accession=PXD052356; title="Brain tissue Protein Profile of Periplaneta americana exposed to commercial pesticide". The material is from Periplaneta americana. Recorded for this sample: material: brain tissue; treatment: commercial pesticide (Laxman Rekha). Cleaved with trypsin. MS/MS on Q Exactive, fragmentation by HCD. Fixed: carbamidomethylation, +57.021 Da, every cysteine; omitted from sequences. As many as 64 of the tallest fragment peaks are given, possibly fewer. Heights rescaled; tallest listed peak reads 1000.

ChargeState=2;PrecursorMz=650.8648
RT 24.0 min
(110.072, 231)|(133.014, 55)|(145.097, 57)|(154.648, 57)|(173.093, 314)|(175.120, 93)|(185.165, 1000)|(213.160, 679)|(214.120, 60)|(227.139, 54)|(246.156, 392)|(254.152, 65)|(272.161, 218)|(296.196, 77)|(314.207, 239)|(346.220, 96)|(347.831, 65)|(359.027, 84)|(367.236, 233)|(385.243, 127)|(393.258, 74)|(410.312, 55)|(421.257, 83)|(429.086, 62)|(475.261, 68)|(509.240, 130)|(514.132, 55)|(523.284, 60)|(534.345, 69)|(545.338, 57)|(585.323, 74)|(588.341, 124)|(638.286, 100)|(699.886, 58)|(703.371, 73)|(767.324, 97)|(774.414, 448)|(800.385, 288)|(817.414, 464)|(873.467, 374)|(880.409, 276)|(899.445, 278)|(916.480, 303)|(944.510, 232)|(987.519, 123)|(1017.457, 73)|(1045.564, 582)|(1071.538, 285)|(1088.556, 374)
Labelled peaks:
ion	m/z
y1 +R	175.12
y2 +K(carb)	346.22
y3 +E	475.26
y4 +I	588.34
y5 +D	703.37
y6 +N	817.41
y7 +V	916.48
y8 +A	987.52
y9 +T	1088.56
b2 +LV	213.16
b3 +T	314.21
b4 +A	385.24
y6-NH3	800.39
y7-NH3	899.45
y9-NH3	1071.54
b3-H2O	296.20
b4-H2O	367.24
a2	185.17
internal TA-CO	145.10
internal TA	173.09
internal VTA	272.16
Best match: LVTAVNDIEK(carb)R
Posterior probability: 0.90
PTMs: carbamylation on K10; Elemental formula: C55H97N17O19; Share of listed intensity explained: 58%; Bonds covered: 9 of 10; Observed mass: 1299.715 Da